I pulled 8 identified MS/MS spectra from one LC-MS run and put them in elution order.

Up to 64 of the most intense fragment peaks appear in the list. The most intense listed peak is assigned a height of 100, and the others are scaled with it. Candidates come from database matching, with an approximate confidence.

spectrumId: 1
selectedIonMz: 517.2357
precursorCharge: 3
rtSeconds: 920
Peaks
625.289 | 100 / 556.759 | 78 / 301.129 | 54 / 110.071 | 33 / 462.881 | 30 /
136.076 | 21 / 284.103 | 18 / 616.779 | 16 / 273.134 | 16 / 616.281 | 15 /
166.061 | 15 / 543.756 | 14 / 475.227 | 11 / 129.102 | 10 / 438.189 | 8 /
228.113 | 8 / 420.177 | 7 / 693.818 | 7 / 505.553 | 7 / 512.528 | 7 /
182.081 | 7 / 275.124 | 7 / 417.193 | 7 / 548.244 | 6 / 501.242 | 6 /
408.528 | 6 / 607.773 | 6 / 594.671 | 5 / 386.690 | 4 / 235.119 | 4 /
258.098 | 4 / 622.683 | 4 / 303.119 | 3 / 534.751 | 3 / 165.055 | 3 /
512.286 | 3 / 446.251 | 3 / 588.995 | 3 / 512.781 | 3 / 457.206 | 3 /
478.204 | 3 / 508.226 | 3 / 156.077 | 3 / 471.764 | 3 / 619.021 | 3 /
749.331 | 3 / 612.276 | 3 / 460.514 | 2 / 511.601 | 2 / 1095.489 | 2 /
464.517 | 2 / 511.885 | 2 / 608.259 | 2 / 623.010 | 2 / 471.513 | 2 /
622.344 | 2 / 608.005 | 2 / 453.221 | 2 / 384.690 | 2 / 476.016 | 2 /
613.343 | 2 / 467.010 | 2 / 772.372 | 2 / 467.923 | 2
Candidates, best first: {"YHHPQDRDRYY": 0.99}
Labelled peaks: imm. H (110.071), imm. Y (136.076), y1 (182.081), internal HP (235.119), a2 (273.134), internal HH (275.124), b2 (301.129), y5²⁺ (386.690), y9³⁺ (417.193), b3-H2O (420.177), b3 (438.189), y10³⁺ (462.881), internal HPQD (478.204), y3 (501.242), y8-NH3²⁺ (548.244), y8²⁺ (556.759), internal PQDRD (612.276), y9-NH3²⁺ (616.779), y9²⁺ (625.289), y10²⁺ (693.818), y5 (772.372), y8-NH3 (1095.489)

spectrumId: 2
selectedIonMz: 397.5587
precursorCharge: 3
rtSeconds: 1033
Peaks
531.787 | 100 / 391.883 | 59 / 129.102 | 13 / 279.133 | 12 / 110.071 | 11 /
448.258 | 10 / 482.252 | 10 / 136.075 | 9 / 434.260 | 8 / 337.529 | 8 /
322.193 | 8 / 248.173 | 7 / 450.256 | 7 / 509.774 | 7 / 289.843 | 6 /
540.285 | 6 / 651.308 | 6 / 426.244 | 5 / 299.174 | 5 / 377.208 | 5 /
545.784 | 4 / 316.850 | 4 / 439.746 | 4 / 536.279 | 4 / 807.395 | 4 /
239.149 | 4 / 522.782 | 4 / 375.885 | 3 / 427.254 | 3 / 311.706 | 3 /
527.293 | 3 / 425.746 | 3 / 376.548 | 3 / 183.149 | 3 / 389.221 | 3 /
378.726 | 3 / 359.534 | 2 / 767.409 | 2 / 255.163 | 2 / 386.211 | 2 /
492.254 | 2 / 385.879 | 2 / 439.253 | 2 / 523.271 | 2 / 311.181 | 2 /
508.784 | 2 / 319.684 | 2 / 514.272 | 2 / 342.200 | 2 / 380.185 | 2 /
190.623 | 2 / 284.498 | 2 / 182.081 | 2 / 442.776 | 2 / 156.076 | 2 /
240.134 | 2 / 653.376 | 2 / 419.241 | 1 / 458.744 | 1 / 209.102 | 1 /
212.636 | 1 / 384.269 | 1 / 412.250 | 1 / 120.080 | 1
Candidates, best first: {"KVRGVDRTPY": 0.99}
Labelled peaks: imm. Y (136.075), y1 (182.081), b4-NH3²⁺ (212.636), y2 (279.133), b6-NH3²⁺ (319.684), y3 (380.185), b3 (384.269), parent-NH3³⁺ (391.883), b8-NH3²⁺ (448.258), y8²⁺ (482.252), y9-H2O²⁺ (522.782), y9-NH3²⁺ (523.271), y9²⁺ (531.787), y4 (536.279), y5 (651.308), y7 (807.395)

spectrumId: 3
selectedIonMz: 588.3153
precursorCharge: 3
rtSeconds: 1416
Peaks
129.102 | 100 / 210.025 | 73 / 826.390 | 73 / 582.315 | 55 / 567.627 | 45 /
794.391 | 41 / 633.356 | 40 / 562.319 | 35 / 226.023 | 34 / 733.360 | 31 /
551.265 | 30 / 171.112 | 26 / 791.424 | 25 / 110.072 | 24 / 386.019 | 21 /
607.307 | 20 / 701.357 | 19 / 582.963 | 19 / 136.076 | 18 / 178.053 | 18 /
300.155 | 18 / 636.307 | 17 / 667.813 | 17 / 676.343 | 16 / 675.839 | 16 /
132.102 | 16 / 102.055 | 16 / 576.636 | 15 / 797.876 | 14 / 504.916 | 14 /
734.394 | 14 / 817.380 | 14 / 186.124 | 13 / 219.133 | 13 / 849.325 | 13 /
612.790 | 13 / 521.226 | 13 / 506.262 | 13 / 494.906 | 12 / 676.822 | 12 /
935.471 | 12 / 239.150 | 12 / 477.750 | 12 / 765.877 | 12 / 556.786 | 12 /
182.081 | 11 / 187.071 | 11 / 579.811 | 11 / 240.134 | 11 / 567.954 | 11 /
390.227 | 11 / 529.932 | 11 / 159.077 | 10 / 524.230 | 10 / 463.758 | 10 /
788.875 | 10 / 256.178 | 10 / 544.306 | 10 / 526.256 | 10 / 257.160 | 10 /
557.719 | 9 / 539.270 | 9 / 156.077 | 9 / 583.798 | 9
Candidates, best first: {"VRLKDSEGSGTAGKTGSL": 0.90}
Labelled peaks: imm. E (102.055), y1 (132.102), y2 (219.133), b2-NH3 (239.150), b2 (256.178), internal AGK (257.160), b9-H2O²⁺ (477.750), b10-H2O²⁺ (506.262), y6-H2O (544.306), b11-H2O²⁺ (556.786), y6 (562.319), parent-H2O³⁺ (582.315), y7 (633.356), y9 (791.424), y11 (935.471)

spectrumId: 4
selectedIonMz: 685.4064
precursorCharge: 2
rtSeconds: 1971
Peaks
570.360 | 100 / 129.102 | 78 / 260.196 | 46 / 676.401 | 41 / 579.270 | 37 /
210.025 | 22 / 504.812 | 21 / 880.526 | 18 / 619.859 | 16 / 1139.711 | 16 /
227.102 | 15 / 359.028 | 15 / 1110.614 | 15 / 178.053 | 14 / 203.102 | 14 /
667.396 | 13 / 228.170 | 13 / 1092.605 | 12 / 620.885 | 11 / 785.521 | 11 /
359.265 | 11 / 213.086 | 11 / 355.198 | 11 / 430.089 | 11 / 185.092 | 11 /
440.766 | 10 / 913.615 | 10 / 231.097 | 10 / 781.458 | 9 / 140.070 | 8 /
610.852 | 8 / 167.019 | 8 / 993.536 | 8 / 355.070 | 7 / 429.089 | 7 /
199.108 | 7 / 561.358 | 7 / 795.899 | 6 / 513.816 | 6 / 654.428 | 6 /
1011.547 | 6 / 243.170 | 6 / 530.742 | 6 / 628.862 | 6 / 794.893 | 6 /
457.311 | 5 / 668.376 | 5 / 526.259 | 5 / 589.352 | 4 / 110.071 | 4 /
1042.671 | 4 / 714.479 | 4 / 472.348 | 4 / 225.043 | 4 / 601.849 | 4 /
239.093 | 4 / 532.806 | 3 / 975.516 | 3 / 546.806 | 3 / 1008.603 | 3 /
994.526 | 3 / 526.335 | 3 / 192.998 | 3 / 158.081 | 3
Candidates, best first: {"ETPEKANKIVKL": 0.99}
Labelled peaks: internal TP (199.108), a2 (203.102), b2-H2O (213.086), internal PE (227.102), internal VK (228.170), b2 (231.097), y2-NH3 (243.170), y2 (260.196), internal PEK (355.198), y3 (359.265), y8²⁺ (457.311), y4 (472.348), b10-H2O²⁺ (546.806), y10-H2O²⁺ (561.358), y10²⁺ (570.360), b11-H2O²⁺ (610.852), b11²⁺ (619.859), y11²⁺ (620.885), parent-H2O²⁺ (676.401), y6 (714.479), y7 (785.521), y8 (913.615), b9-H2O (993.536), b9-NH3 (994.526), b9 (1011.547), y9 (1042.671), b10-H2O (1092.605), b10 (1110.614), y10 (1139.711)

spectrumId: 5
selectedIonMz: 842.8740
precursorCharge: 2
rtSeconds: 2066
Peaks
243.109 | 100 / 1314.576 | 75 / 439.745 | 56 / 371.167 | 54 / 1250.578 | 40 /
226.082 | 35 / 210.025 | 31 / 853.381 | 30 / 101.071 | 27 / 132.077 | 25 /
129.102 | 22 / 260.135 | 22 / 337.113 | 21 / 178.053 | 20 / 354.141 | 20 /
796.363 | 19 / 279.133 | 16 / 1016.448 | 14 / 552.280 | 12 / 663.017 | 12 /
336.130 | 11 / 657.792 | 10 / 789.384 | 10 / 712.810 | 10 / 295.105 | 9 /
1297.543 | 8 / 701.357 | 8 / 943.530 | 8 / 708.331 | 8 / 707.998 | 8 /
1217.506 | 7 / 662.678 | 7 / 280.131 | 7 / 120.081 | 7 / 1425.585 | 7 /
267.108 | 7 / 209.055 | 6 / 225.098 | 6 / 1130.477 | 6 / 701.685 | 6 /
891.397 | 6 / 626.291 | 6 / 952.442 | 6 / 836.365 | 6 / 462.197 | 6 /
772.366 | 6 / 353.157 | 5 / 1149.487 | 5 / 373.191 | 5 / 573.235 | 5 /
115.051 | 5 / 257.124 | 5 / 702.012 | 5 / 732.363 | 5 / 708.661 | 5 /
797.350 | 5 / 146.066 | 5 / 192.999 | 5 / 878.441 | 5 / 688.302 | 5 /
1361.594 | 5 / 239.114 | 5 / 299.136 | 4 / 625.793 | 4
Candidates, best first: {"NQQPSNYGPM(ox)KSGNF": 0.99}
Labelled peaks: imm. Q (101.071), imm. F (120.081), b2-H2O (225.098), b2-NH3 (226.082), b2 (243.109), internal QQ (257.124), y2 (280.131), internal PSN (299.136), b3-H2O (353.157), b3-NH3 (354.141), b3 (371.167), internal PM(ox)K (373.191), internal PSNY (462.197), y5 (552.280), y12-CH4SO²⁺ (625.793), y12-CH4SO²⁺+i (626.291), y12²⁺ (657.792), y13-H2O²⁺ (712.810), y7-CH4SO (732.363), y8-CH4SO (789.384), y7 (796.363), y8-NH3 (836.365), y8 (853.381), y9 (1016.448), y10 (1130.477), y12-CH4SO (1250.578), y12-NH3 (1297.543), y12 (1314.576)

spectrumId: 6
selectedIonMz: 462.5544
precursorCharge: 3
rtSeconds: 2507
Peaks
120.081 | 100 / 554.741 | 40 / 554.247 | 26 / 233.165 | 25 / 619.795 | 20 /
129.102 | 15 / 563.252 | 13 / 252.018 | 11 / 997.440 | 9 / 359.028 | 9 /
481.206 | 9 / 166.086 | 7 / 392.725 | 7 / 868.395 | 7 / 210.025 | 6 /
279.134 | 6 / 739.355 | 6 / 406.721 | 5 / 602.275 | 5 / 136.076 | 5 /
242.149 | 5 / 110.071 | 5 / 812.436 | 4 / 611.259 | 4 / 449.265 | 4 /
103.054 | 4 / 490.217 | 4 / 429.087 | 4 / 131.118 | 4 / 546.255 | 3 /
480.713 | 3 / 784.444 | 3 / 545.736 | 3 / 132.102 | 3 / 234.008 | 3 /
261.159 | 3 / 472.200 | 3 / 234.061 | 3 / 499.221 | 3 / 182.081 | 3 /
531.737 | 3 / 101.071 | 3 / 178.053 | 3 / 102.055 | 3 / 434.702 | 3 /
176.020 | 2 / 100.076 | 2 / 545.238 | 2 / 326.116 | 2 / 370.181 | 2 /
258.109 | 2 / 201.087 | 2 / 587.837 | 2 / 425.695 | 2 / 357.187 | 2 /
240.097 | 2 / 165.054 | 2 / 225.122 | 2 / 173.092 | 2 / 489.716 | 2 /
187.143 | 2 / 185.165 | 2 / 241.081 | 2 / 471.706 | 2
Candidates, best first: {"FLQEEKREC(cam)F": 0.99}
Labelled peaks: imm. Q (101.071), imm. E (102.055), imm. F (120.081), y1 (166.086), a2 (233.165), internal QE-H2O (240.097), internal LQ (242.149), internal QE (258.109), b2 (261.159), y2 (326.116), y5²⁺ (370.181), y6-H2O²⁺ (425.695), y6²⁺ (434.702), y7-H2O²⁺ (490.217), y7²⁺ (499.221), y8-H2O²⁺ (554.247), y8-NH3²⁺ (554.741), y8²⁺ (563.252), b9-NH3²⁺ (602.275), y4 (611.259), y9²⁺ (619.795), y5 (739.355), y6 (868.395), y7 (997.440)

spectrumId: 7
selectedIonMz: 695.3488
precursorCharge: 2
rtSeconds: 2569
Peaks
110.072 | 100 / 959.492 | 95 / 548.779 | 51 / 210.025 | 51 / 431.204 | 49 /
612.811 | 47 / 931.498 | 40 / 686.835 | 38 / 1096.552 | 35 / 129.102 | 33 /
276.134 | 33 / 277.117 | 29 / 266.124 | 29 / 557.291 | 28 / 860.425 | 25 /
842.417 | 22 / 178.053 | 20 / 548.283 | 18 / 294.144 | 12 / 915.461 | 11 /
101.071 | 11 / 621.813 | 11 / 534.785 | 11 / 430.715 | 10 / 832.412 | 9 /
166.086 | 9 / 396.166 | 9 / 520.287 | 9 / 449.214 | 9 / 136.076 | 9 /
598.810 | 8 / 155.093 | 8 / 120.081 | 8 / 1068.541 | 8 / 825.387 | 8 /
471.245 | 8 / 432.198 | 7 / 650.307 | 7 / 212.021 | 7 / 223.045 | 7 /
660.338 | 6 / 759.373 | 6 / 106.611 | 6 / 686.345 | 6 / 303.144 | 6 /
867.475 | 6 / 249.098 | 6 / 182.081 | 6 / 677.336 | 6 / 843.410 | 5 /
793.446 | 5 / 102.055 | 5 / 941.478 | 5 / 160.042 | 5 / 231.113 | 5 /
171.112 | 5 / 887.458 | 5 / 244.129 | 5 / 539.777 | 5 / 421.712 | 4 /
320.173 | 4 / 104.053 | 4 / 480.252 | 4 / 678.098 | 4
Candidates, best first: {"YREVPNTVHQF": 0.99}
Labelled peaks: imm. Q (101.071), imm. E (102.055), imm. H (110.072), imm. F (120.081), imm. Y (136.076), y1 (166.086), internal HQ (266.124), y2-H2O (276.134), y2-NH3 (277.117), y2 (294.144), b2-NH3 (303.144), b2 (320.173), y7²⁺ (421.712), b7²⁺ (430.715), y3 (431.204), b3 (449.214), y8²⁺ (471.245), b8²⁺ (480.252), a4 (520.287), b9-H2O²⁺ (539.777), b4 (548.283), b9²⁺ (548.779), b10²⁺ (612.811), internal PNTVHQ (677.336), parent-H2O²⁺ (686.345), parent-NH3²⁺ (686.835), b6 (759.373), y7-NH3 (825.387), y7 (842.417), b7 (860.425), a8 (931.498), y8 (941.478), b8 (959.492), b9 (1096.552)

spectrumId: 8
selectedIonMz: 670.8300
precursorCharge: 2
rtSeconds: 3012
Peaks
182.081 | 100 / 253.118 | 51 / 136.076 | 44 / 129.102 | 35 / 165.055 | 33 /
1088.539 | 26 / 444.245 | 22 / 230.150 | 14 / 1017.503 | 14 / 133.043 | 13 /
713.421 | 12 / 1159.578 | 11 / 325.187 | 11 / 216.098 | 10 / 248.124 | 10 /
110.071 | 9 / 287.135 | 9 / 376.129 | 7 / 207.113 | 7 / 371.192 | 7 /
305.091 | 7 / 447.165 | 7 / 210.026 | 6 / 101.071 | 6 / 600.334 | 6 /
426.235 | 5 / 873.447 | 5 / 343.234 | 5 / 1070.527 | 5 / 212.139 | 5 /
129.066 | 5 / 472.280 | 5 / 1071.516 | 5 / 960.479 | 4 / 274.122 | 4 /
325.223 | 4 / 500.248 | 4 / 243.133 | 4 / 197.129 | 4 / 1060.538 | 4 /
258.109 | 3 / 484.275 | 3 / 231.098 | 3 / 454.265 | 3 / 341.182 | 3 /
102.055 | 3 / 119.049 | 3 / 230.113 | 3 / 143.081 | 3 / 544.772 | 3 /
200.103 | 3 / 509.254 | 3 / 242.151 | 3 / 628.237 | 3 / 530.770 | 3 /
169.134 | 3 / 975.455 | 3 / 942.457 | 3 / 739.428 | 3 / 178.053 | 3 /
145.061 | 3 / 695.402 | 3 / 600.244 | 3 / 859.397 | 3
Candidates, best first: {"TKIEQLC(cam)SGAAY": 0.99}
Labelled peaks: imm. Q (101.071), imm. E (102.055), internal GA (129.066), imm. C(cam) (133.043), imm. Y (136.076), internal AA (143.081), internal SG (145.061), y1 (182.081), internal GAA (200.103), b2-H2O (212.139), internal SGA (216.098), internal EQ-CO (230.113), b2 (230.150), internal QL (242.151), internal IE (243.133), y2 (253.118), internal EQ (258.109), internal LC(cam) (274.122), internal SGAA (287.135), internal C(cam)SG (305.091), b3-H2O (325.223), b3 (343.234), internal IEQ (371.192), internal C(cam)SGA (376.129), b4-H2O (454.265), b4 (472.280), internal IEQL (484.275), b9-H2O²⁺ (500.248), b9²⁺ (509.254), b10²⁺ (544.772), b5 (600.334), y6 (628.237), b6-H2O (695.402), b6 (713.421), b7 (873.447), b8 (960.479), b9 (1017.503), a10 (1060.538), b10-H2O (1070.527), b10-NH3 (1071.516), b10 (1088.539), b11 (1159.578)

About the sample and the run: The material is from Homo sapiens. The sample: material: prefrontal cortex, sarkosyl-insoluble filament extract; clinical group: FTLD-TDP type C; extract: sarkosyl-insoluble, chymotrypsin digest; fraction: 2. Protein cleavage by chymotrypsin. Acquired on Q Exactive Plus with HCD.